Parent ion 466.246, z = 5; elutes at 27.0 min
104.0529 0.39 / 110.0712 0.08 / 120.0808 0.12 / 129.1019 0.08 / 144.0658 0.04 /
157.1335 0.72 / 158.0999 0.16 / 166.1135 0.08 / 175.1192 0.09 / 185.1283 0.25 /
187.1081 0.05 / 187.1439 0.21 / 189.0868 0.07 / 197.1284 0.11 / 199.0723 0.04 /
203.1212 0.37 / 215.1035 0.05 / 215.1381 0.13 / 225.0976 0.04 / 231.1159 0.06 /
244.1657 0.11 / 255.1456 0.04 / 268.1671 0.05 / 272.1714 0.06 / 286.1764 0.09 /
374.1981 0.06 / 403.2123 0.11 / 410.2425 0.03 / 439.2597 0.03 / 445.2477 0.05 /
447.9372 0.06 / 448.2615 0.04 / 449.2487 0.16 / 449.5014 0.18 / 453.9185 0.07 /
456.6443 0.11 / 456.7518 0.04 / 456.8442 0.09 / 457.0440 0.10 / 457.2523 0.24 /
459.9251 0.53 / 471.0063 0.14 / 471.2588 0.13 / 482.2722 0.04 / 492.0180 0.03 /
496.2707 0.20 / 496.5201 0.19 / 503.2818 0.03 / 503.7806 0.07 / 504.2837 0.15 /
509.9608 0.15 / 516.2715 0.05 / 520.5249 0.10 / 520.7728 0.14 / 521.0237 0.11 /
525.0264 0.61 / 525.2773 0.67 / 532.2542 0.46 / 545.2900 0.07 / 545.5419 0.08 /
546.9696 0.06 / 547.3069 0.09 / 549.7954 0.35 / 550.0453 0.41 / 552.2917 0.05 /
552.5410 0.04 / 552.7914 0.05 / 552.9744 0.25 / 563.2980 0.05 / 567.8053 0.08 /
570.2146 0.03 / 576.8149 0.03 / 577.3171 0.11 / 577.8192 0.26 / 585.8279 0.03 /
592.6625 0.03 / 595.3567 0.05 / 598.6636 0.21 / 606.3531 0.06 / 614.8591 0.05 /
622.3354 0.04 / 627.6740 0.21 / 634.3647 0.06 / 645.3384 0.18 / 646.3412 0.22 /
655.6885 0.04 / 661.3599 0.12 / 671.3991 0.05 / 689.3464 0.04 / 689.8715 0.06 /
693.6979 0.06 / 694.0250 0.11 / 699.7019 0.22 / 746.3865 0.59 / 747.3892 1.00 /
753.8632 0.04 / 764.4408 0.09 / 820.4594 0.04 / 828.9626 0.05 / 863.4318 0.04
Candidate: MVDTSHEWIIERTGIVERR [99%]
Formula: C100H163N31O31S | Monoisotopic mass: 2326.1852 Da | Share of listed intensity explained: 18% | Cleavages seen: 10 of 18 | Protein: Beta-ketoacyl-[acyl-carrier-protein] synthase III (fabH, B2UPJ0) | Organism: Akkermansia muciniphila
Fragment matches: y1 at 175.1192 | y2^2+ at 166.1135 | y10^2+ at 614.8591 | y10^3+ at 410.2425 | y11^2+ at 671.3991 | y11^3+ at 447.9372 | y12^2+ at 764.4408 | y12^3+ at 509.9608 | y13^2+ at 828.9626 | y13^3+ at 552.9744 | y14^3+ at 598.6636 | y15^3+ at 627.6740 | y16^3+ at 661.3599 | y17^3+ at 699.7019 | b2 at 231.1159 | a2 at 203.1212 | Imm-M at 104.0529 | Imm-H at 110.0712
Probably mixed in: AITIEMPR [z=2] - b2 at 185.1283 | y2 at 272.1714 | b3 at 286.1764 | y3 at 403.2123 | y4 at 532.2542 | y5 at 645.3384 | y6 at 746.3865

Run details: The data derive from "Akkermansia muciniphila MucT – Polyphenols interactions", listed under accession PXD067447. The sample was taken from Akkermansia muciniphila ATCC BAA-835. Enzyme used for proteolysis: trypsin. Fragmentation: HCD; instrument: Orbitrap Exploris 480.